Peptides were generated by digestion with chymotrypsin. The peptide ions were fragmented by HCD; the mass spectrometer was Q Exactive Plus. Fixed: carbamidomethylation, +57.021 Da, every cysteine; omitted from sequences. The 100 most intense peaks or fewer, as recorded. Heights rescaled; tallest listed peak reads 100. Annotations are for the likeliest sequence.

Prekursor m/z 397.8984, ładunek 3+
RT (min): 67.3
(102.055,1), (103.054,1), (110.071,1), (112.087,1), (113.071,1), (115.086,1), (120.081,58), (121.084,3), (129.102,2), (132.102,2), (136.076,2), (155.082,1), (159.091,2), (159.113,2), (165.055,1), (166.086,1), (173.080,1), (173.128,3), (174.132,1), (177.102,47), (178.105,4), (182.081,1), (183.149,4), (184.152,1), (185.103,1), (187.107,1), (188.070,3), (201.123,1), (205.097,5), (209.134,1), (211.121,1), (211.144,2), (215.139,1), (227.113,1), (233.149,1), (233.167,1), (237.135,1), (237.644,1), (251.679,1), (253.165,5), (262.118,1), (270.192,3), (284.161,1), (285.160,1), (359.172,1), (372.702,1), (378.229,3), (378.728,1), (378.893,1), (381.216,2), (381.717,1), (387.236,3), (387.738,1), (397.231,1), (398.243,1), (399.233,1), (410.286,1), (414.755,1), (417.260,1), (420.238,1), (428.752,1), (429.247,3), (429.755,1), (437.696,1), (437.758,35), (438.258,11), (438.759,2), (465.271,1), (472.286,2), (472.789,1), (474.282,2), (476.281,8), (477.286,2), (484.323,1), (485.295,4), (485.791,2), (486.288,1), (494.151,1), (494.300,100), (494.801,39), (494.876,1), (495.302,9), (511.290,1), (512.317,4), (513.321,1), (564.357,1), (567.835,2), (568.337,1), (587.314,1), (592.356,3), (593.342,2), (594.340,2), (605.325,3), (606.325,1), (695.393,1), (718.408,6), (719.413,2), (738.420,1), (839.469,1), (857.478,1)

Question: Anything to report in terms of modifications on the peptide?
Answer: No modifications to list.

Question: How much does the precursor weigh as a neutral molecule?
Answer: 1190.673 Da, obtained as 3 × (m/z − 1.00728).

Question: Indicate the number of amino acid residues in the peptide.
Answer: It contains 10 residues.

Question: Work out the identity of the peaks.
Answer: 132.102 [y1] | 233.149 [y2] | 476.281 [y4] | 605.325 [y5] | 718.408 [y6] | 437.758 [y7^2] | 494.300 [y8^2] | 567.835 [y9^2] | 378.893 [y9^3] | 205.097 [b2] | 474.282 [b4] | 237.644 [b4^2] | 215.139 [y2-H2O] | 587.314 [y5-H2O] | 857.478 [y7-NH3] | 428.752 [y7-H2O^2] | 429.247 [y7-NH3^2] | 485.295 [y8-H2O^2] | 177.102 [a2] | 270.192 [internal IR] | 399.233 [internal RLE] | 417.260 [internal FIR] | 512.317 [internal IRLE] | 102.055 [immonium E] | 112.087 [immonium R-NH3] | 120.081 [immonium F] | 121.084 [immonium F+i] | 178.105 [a2+i] | 438.258 [y7^2+i] | 438.759 [y7^2+2i] | 477.286 [y4+i] | 494.801 [y8^2+i] | 495.302 [y8^2+2i] | 513.321 [internal IRLE+i] | 568.337 [y9^2+i] | 606.325 [y5+i] | 719.413 [y6+i]

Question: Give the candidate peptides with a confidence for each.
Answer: GFIRLESRTL
Posterior probability: 99%
Could also be: n/a